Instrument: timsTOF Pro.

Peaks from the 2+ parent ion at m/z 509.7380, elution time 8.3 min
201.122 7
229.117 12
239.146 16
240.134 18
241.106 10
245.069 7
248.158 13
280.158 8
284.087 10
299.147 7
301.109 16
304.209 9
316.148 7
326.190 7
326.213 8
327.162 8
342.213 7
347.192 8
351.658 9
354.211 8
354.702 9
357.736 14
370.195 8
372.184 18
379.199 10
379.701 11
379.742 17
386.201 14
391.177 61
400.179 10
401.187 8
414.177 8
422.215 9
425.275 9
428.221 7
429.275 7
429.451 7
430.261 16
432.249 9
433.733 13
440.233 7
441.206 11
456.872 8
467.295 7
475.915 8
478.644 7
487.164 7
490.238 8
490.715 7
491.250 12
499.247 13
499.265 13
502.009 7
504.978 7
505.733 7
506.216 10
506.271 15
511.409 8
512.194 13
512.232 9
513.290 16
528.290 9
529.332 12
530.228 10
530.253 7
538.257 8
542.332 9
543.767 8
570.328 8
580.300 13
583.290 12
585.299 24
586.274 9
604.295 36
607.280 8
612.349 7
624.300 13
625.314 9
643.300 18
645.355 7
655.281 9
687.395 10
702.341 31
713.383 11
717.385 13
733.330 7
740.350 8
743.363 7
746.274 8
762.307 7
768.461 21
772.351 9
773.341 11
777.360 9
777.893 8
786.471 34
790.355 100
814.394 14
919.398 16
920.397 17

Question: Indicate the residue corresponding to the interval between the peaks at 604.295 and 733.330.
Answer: Gap 129.035: glutamate (E), residue mass 129.043.

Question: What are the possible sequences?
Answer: VEGENVKDE, firm

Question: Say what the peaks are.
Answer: 201.122 a2; 229.117 b2; 342.213 NVK internal; 391.177 y3; 400.179 GENV internal; 512.194 b5-NH3; 586.274 y5-H2O; 604.295 y5; 733.330 y6; 772.351 y7-H2O; 773.341 y7-NH3; 790.355 y7; 919.398 y8; 920.397 y8+i

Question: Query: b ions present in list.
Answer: b2.